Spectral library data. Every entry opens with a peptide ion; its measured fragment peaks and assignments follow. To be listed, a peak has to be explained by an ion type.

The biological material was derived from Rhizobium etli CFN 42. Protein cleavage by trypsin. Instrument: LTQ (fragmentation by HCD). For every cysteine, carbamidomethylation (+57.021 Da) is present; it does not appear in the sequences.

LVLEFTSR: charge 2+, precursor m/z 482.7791
851.469 (10) [y7]
752.396 (100) [y6]
734.386 (2) [y6-H2O]
639.313 (30) [y5]
621.302 (2) [y5-H2O]
510.270 (29) [y4]
363.200 (5) [y3]
326.246 (2) [b3]
262.152 (2) [y2]
249.124 (2) [internal FT]
243.135 (7) [internal LE]
221.130 (2) [internal FT-CO]
215.140 (7) [internal LE-CO]
213.161 (27) [b2]
185.166 (61) [a2]
175.120 (8) [y1]
120.081 (12) [imm. F]
Probability correct: 0.99

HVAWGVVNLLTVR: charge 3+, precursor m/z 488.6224
863.455 (31) [b8]
814.517 (20) [y7]
797.495 (16) [y7-NH3]
749.415 (26) [b7]
715.449 (98) [y6]
698.421 (15) [y6-NH3]
650.343 (100) [b6]
622.349 (27) [a6]
601.406 (38) [y5]
551.275 (77) [b5]
375.236 (67) [y3]
237.136 (23) [b2]
175.120 (53) [y1]
159.093 (11) [imm. W]
110.072 (28) [imm. H]
Probability correct: 0.99

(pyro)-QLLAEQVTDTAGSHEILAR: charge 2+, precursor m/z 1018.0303
1497.768 (23) [y14]
1369.709 (43) [y13]
1270.643 (100) [y12]
1169.599 (35) [y11]
1054.571 (41) [y10]
1009.519 (15) [p-NH3++]
1009.030 (14) [p-H2O++]
953.518 (20) [y9]
882.481 (33) [y8]
765.417 (16) [b7]
738.429 (11) [y6]
685.357 (5) [y13++]
538.290 (29) [b5]
472.326 (5) [y4]
409.246 (47) [b4]
359.241 (11) [y3]
338.209 (53) [b3]
329.147 (18) [internal AEQ]
314.172 (10) [internal LAE]
246.157 (13) [y2]
201.088 (28) [internal AE]
175.120 (41) [y1]
110.072 (5) [imm. H]
Probability correct: 0.99